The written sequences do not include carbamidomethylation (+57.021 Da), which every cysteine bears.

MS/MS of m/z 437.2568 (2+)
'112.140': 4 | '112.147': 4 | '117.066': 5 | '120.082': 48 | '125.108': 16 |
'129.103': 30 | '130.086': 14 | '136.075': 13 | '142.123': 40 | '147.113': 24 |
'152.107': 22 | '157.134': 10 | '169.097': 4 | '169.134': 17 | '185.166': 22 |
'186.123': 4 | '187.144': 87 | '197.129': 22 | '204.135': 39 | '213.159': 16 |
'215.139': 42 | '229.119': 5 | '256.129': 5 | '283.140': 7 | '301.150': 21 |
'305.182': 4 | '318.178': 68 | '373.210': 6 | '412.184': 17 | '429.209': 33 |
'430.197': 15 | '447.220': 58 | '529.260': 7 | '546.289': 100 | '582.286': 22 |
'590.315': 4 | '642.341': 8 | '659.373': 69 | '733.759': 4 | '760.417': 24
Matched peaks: {"y(1)-H2O": 129.103, "y(1)-NH3": 130.086, "y(1)": 147.113, "int. IV-CO": 185.166, "y(2)-H2O": 186.123, "a(2)": 187.144, "b(2)-H2O": 197.129, "y(2)": 204.135, "int. IV": 213.159, "b(2)": 215.139, "int. VE": 229.119, "y(3)-NH3": 301.150, "y(3)": 318.178, "y(4)-H2O": 429.209, "y(4)-NH3": 430.197, "y(4)": 447.220, "y(5)-NH3": 529.260, "y(5)": 546.289, "y(6)-NH3": 642.341, "y(6)": 659.373, "y(7)": 760.417}
Call: LTIVENGK
Conf.: very high, 99%
Not ruled out: n/a
Modifications: none | Share of listed intensity explained: 74% | From protein: Zn-dependent protease (TPE_1903, S5ZP27)

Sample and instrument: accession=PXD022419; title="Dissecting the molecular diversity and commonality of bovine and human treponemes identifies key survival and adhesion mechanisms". Conditions of this sample: organism: Treponema pedis; material: cell pellet. The proteins had been digested by trypsin. Instrument: Q Exactive.